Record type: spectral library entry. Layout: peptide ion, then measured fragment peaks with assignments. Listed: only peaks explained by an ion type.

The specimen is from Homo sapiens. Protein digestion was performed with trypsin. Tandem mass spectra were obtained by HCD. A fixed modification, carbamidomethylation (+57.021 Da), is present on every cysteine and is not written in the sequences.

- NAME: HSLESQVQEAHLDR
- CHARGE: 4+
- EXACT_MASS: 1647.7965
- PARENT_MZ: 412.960
m/z (Th)  RA        Ion
110.072   64        imm(H)
175.120   100       y1
198.089   12        internal SQ-H2O
216.100   12        internal SQ
225.100   86        b2
228.136   17        internal QV
240.100   16        internal QE-H2O
258.110   12        internal QE
270.650   14        y4²⁺
320.175   18        b3-H2O
338.185   47        b3
403.233   67        y3
425.715   14        y7-H2O²⁺
426.207   23        y7-NH3²⁺
467.229   66        b4
536.250   28        b5-H2O
540.292   47        y4
554.265   13        b5
611.330   68        y5
664.308   18        b6-H2O
682.320   16        b6
722.364   11        y6-H2O
740.371   59        y6
ID confidence: very strong, 99%